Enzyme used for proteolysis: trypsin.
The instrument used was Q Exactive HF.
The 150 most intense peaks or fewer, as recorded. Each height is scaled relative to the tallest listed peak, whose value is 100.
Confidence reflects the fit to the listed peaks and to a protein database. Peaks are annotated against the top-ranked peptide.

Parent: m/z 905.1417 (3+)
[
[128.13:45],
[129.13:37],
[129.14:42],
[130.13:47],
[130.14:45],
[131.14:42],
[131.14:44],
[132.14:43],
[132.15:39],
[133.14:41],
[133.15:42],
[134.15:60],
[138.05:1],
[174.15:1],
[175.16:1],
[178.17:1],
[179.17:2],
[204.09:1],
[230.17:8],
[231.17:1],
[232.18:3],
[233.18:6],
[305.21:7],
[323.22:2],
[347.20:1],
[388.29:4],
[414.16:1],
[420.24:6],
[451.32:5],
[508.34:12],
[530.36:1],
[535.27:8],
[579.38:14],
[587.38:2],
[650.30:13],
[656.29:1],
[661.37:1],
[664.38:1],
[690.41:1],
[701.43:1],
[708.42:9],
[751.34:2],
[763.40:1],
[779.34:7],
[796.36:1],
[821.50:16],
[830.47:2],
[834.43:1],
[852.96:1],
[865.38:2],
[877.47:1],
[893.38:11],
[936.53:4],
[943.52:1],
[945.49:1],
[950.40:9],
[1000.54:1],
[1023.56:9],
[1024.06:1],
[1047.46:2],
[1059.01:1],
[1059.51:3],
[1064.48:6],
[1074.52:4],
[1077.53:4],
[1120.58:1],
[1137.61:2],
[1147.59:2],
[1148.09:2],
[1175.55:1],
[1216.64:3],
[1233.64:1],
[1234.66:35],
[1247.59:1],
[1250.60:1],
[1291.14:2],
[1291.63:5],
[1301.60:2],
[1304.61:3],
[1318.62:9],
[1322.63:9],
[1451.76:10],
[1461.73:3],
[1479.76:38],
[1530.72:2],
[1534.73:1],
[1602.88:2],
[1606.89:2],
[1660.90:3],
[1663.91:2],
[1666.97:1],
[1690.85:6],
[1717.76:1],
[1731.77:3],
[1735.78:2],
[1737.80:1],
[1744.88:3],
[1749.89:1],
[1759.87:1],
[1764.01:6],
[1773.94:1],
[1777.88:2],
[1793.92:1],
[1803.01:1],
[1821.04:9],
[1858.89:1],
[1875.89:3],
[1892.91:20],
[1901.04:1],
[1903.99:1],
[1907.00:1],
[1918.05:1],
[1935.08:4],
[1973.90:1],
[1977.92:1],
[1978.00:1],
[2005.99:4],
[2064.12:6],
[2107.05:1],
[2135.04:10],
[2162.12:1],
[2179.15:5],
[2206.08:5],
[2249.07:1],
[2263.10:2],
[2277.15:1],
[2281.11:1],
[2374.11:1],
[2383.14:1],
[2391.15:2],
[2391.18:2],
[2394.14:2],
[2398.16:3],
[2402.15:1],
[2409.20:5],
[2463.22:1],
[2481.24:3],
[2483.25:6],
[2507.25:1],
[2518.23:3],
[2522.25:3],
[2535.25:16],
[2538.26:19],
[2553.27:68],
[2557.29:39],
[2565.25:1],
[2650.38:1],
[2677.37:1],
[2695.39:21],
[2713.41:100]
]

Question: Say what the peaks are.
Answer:
- y(1), 451.32
- y(2), 508.34
- y(3), 579.38
- y(4), 708.42
- y(5), 821.50
- y(6), 936.53
- y(7), 1023.56
- y(8), 1137.61
- y(9), 1234.66
- y(10), 1666.97
- y(11), 1764.01
- y(12), 1821.04
- y(13), 1935.08
- y(14), 2064.12
- y(15), 2179.15
- y(16)^2, 1147.59
- b(1), 420.24
- b(2), 535.27
- b(3), 650.30
- b(4), 779.34
- b(5), 893.38
- b(6), 950.40
- b(7), 1047.46
- b(8), 1479.76
- b(10), 1690.85
- b(11), 1777.88
- b(12), 1892.91
- b(13), 2005.99
- b(14), 2135.04
- b(15), 2206.08
- b(16), 2263.10
- y(4)-18, 690.41
- y(8)-17, 1120.58
- y(9)-18, 1216.64
- y(12)-18, 1803.01
- y(13)-17, 1918.05
- y(15)-17, 2162.12
- y(16)-17, 2277.15
- b(8)-18, 1461.73
- b(11)-18, 1759.87
- b(12)-17, 1875.89
- b(14)-18^2, 1059.01
- b(14)-17^2, 1059.51
- a(4), 751.34
- a(5), 865.38
- a(8), 1451.76
- a(11), 1749.89
- a(13), 1978.00
- a(14), 2107.05
- precursor, 2713.41
- PNSD internal, 414.16
- PK[+304.2071] internal, 530.36
- GPK[+304.2071] internal, 587.38
- PNSDLE internal, 656.29
- NGPK[+304.2071] internal, 701.43
- PK[+304.2071]PNSD internal, 943.52
- intact tag, 305.21
- reporter, 128.13
- reporter, 129.13
- reporter, 129.14
- reporter, 130.13
- reporter, 130.14
- reporter, 131.14
- reporter, 131.14
- reporter, 132.14
- reporter, 132.15
- reporter, 133.14
- reporter, 133.15
- reporter, 134.15
- y(16)^2 isotope, 1148.09

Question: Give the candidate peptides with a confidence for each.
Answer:
* [+304.2071]-DDDENGPK[+304.2071]PNSDLEAGK[+304.2071] - 0.99

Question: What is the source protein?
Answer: Sodium channel protein type 1 subunit alpha (Scn1a, P04774), residues 43 to 59 (shared; other genes: 1).

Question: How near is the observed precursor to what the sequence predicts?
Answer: Referenced to the computed m/z of 905.1414, the error is +0.3 ppm.